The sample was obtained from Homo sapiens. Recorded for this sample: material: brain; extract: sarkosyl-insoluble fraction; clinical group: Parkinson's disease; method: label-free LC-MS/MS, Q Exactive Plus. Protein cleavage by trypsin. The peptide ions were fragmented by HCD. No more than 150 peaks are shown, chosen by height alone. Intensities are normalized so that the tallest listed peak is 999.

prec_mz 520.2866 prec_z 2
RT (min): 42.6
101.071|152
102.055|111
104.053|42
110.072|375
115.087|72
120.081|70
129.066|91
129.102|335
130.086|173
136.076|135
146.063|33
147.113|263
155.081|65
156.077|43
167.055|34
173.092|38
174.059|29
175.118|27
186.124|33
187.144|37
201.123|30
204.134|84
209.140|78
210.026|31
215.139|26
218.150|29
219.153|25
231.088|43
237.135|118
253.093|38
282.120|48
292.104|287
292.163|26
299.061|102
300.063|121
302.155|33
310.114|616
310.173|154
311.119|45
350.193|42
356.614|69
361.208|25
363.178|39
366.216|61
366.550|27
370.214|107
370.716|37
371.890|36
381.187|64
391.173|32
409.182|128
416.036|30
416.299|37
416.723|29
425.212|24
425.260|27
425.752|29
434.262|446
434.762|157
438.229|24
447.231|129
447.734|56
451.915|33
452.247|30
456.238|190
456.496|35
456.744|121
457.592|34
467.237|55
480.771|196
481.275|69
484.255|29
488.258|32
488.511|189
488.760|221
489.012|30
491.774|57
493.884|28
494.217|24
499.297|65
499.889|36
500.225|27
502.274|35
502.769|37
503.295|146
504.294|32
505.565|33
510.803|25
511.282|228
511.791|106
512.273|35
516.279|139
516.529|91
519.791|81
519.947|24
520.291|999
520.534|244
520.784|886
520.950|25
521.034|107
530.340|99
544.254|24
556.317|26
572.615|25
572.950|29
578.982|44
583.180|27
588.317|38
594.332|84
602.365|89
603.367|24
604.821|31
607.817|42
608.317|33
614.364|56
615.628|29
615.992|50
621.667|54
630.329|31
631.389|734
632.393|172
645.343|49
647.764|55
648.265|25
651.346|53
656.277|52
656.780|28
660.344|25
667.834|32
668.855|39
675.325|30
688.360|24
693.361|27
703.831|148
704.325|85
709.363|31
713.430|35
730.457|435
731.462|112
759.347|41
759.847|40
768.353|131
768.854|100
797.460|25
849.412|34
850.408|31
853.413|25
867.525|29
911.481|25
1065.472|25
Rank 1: GDHVTNLRK
P(correct): 99%
Modified residues: none
Molecular formula: C43H74N16O14
Monoisotopic mass: 1038.5570 Da
Cleavages seen: 7 of 8
Protein: Ferritin heavy chain (FTH1, P02794)
Protein positions: 150-158
Precursor neutral mass: 1038.559 Da
Assignments: 110.07 H immonium; 129.10 y1-H2O; 130.09 y1-NH3; 147.11 y1; 201.12 internal-VT; 209.14 internal-HV-CO; 237.14 internal-HV; 253.09 internal-DH; 282.12 a3; 292.10 b3-H2O; 310.11 b3; 311.12 b3 iso1; 381.19 a4; 391.17 b4-H2O; 409.18 b4; 416.30 y3; 425.26 y7-H2O++; 425.75 y7-NH3++; 434.26 y7++; 434.76 y7++ iso1; 438.23 b8-H2O++; 447.23 b8++; 447.73 b8++ iso1; 491.77 y8++; 511.28 precursor-H2O++; 530.34 y4; 614.36 y5-NH3; 631.39 y5; 632.39 y5 iso1; 713.43 y6-NH3; 730.46 y6; 731.46 y6 iso1